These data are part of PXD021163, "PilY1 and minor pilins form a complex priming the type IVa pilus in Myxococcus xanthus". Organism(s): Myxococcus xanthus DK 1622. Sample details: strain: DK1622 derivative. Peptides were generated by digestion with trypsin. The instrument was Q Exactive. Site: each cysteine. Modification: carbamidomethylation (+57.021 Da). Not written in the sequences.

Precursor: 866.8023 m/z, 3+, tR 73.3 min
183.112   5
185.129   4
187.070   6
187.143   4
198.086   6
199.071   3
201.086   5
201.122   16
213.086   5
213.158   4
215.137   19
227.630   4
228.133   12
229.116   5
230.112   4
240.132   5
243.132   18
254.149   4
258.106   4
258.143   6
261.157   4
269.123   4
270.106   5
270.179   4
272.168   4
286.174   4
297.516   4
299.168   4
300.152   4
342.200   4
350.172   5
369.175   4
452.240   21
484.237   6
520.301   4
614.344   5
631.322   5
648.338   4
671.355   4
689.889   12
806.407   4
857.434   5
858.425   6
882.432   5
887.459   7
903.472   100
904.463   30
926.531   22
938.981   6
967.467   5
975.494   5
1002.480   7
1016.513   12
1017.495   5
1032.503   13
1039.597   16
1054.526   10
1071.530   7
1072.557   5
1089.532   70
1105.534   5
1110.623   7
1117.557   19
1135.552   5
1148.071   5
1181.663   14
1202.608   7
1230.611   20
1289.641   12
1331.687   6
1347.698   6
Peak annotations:
  903.472 y8
  1089.532 y10
  926.531 b10
  452.240 y8^2+
  215.137 internal-LT
  1039.597 b11
  201.122 internal-SI
  1181.663 b13
  1032.503 y9
  228.133 internal-AVG
  689.889 b15-18^2+
  1289.641 y12
  1110.623 b12
  1071.530 y10-18
  1202.608 y11
  258.143 internal-SIG
  187.070 internal-GE
  201.086 internal-EA
  631.322 y5-17
  240.132 internal-SIG-18
  183.112 internal-SI-18
  300.152 internal-EAV
  227.630 b5-17^2+
  806.407 y7
  258.106 internal-GEA
  286.174 internal-VSV
  671.355 b7
  520.301 y4
  185.129 internal-IA
  270.179 internal-GVI
  187.143 internal-LT-28
  213.158 internal-VI
  648.338 y5
  230.112 internal-TQ
Best candidate: KVSVGEAVGVIAAQSIGEPGTQLTMR
Confidence in the match: probable
Competing matches: n/a
Modified residues: none | Formula: C111H192N32O37S | Precursor error: +0.1 ppm | Matched intensity: 62% | Bond coverage: 13 of 25 | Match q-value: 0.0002 | Protein match: DNA-directed RNA polymerase subunit beta' (rpoC, Q1D7U2) | Species: Myxococcus xanthus | Observed mass: 2597.385 Da | Order taken from the database: K1-A7, V8-V10, G20-T21, L23-R26